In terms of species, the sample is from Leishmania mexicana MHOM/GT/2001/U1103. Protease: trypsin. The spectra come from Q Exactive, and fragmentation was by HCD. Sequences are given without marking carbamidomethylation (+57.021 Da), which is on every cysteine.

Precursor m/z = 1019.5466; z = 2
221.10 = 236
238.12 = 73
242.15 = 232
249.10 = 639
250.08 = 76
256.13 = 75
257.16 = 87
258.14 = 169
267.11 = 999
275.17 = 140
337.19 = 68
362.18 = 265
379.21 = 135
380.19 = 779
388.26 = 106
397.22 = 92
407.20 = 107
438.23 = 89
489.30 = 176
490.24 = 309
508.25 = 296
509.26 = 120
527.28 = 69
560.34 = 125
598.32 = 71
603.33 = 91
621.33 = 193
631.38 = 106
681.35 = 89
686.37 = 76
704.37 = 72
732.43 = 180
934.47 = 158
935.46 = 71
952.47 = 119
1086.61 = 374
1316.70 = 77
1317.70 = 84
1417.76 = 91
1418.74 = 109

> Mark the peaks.
int PAS-H2O (238.12), int LQ (242.15), b2-H2O (249.10), int PAS (256.13), y2-H2O (257.16), y2-NH3 (258.14), b2 (267.11), y2 (275.17), b3-H2O (362.18), int HLQ (379.21), b3 (380.19), y3 (388.26), y4 (489.30), b4-H2O (490.24), b4 (508.25), int PASVTA (527.28), y5 (560.34), b5-H2O (603.33), b5 (621.33), y6 (631.38), y7 (732.43), b8-H2O (934.47), b8-NH3 (935.46), b8 (952.47), y11 (1086.61), y13 (1316.70), y13 13C (1317.70), y14 (1417.76)

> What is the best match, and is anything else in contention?
EHLQLTTEPASVTAATLQK
Est. probability: 0.99